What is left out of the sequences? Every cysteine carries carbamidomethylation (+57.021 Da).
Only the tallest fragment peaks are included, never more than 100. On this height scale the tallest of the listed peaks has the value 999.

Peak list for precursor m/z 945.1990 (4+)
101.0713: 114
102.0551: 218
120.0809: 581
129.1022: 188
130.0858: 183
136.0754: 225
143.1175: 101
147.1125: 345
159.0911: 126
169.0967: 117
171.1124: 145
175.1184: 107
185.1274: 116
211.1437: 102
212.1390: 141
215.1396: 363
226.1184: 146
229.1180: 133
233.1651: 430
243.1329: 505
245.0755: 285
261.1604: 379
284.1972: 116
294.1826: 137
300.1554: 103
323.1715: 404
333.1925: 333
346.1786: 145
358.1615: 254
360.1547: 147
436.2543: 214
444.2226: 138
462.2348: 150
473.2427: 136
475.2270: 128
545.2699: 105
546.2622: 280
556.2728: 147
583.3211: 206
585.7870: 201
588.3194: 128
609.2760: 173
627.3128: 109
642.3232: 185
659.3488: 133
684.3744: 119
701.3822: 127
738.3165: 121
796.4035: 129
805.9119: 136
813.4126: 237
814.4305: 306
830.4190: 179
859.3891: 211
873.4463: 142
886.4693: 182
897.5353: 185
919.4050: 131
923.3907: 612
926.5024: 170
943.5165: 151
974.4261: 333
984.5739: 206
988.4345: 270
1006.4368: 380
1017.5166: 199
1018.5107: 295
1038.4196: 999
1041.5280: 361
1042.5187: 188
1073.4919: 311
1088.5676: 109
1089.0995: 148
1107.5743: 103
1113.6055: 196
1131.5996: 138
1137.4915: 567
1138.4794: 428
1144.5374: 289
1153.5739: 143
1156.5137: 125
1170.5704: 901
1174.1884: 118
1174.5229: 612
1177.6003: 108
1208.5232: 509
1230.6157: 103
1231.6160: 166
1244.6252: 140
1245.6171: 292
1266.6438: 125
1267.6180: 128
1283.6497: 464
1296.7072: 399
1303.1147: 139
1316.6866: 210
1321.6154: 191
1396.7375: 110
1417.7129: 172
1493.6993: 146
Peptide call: FILGEEDDSPAPPQLFTELDELLAVDGQEM[+15.9949]EWK (probable)
Modified residues: oxidation on M30; Molecular formula: C169H253N37O59S; Theoretical neutral mass: 3776.7655 Da; Explained intensity: 44%; Bonds covered: 14 of 32; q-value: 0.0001
Fragment assignments: {"147.11": "y(1)+", "333.19": "y(2)+", "462.23": "y(3)+", "609.28": "y(4)+", "738.32": "y(5)+", "923.39": "y(7)+", "1038.42": "y(8)+", "1137.49": "y(9)+", "1208.52": "y(10)+", "1321.62": "y(11)+", "261.16": "b(2)+", "919.41": "b(8)+", "1006.44": "b(9)+", "1174.52": "b(11)+", "129.10": "y(1)-H2O+", "130.09": "y(1)-NH3+", "444.22": "y(3)-H2O+", "545.27": "y(4)-CH4SO+", "859.39": "y(7)-CH4SO+", "974.43": "y(8)-CH4SO+", "1073.49": "y(9)-CH4SO+", "988.43": "b(9)-H2O+", "1156.51": "b(11)-H2O+", "233.17": "a(2)+", "284.20": "internal ILG", "300.16": "internal LGE", "323.17": "internal PPQ", "358.16": "internal ELD", "436.25": "internal PPQL", "583.32": "internal PPQLF", "684.37": "internal PPQLFT", "101.07": "Q immonium", "102.06": "E immonium", "120.08": "F immonium", "159.09": "W immonium"}

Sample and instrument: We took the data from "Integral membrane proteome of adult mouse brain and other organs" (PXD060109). The biological material was derived from Mus musculus. Recorded for this sample: genotype: wild type; material: forebrain; extract: integral membrane fraction (carbonate-extracted); time: adult. Digestion of the proteins employed trypsin.